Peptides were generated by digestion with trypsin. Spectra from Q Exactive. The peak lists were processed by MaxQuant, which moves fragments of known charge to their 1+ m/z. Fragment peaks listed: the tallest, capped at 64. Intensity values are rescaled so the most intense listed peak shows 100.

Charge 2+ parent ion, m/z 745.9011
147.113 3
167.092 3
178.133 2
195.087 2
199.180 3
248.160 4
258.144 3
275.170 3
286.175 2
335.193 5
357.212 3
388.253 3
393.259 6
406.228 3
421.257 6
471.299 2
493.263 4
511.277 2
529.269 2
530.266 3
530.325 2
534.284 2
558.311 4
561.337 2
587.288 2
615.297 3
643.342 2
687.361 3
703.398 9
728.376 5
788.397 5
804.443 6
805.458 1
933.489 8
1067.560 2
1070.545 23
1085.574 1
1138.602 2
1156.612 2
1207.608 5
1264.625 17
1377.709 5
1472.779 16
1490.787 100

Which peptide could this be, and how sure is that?
LIGHHETPLSASTK
P(correct): 99%

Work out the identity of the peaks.
y1	147.113
internal GH-28	167.092
internal GH	195.087
a2	199.180
y2	248.160
y3	335.193
a4	393.259
y4	406.228
b4	421.257
y5	493.263
b10-18^2	534.284
b5	558.311
b6	687.361
y7	703.398
b7	788.397
y8	804.443
y9	933.489
b10-18	1067.560
y10	1070.545
b10	1085.574
b11-18	1138.602
b11	1156.612
y11	1207.608
y12	1264.625
y13	1377.709
precursor	1490.787